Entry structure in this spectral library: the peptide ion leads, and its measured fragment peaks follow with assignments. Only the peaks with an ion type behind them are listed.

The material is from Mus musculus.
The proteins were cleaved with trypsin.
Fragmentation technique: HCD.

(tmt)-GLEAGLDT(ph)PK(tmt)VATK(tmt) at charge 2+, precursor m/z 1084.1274
230.171 100 whole tag
287.192 16 b(1)
372.282 15 a(2)
376.276 21 y(1)
400.277 15 b(2)
477.324 11 y(2)
529.319 24 b(3)
548.363 14 y(3)
600.356 12 b(4)
647.431 9 y(4)
657.378 15 b(5)
770.463 9 b(6)
885.489 19 b(7)
968.528 26 b(8)-H3PO4
969.532 29 b(8)-H3PO4 isotope
1101.744 37 y(6)
1102.745 39 y(6) isotope
Assignment confidence: 0.99

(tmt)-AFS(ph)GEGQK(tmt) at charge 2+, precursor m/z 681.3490
230.171 68 whole tag
273.213 23 a(1)
301.208 25 b(1)
376.277 17 y(1)
420.282 7 a(2)
448.277 9 b(2)
517.299 14 b(3)-H3PO4
561.357 15 y(3)
632.360 100 prec-H3PO4++
703.360 6 b(5)-H3PO4
747.423 10 y(5)
816.441 8 y(6)-H3PO4
888.442 5 b(7)-H3PO4
963.514 10 y(7)-H3PO4
Assignment confidence: 0.99